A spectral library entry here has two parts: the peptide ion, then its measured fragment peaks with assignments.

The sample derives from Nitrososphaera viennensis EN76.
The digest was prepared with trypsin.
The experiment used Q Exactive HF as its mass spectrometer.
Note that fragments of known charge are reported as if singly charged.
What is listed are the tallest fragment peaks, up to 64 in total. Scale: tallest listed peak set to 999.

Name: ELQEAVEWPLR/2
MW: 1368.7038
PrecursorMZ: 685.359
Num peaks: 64
101.071 378 imm Q
102.055 49 a(1)
120.081 115
129.102 56
132.102 45
143.118 55 internal AV-CO
152.236 38
158.964 139
167.055 50
171.113 38 internal AV
173.092 38
175.119 228 y(1)
197.128 253
201.123 41
211.144 52 internal PL
214.118 70
215.139 388 a(2)
221.084 44
225.042 72
225.123 239 b(2)-H2O
230.113 58 internal QE-CO
239.095 100
241.082 141
242.150 108 internal LQ
243.134 112 b(2)
258.108 195 internal QE
299.062 55
303.879 57
312.119 63
329.146 115 internal QEA
341.017 42
353.181 414 b(3)-H2O
355.067 239
359.024 630
361.185 39
368.229 73 y(3)-NH3
371.193 131 b(3)
383.191 39
385.255 613 y(3)
396.186 38
411.188 84
429.087 163
431.087 103
482.223 220 b(4)-H2O
511.243 37
553.261 148 b(5)-H2O
560.303 200
571.279 66
571.334 752 y(4)
659.371 79
682.367 46 y(5)-H2O
700.378 787 y(5)
799.445 846 y(6)
800.371 46
870.483 999 y(7)
873.500 107
981.512 64 y(8)-H2O
986.583 56
999.526 833 y(8)
1069.512 42
1109.573 549 y(9)-H2O
1110.549 123 y(9)-NH3
1127.588 346 y(9)
1164.111 37
Confidence: almost certain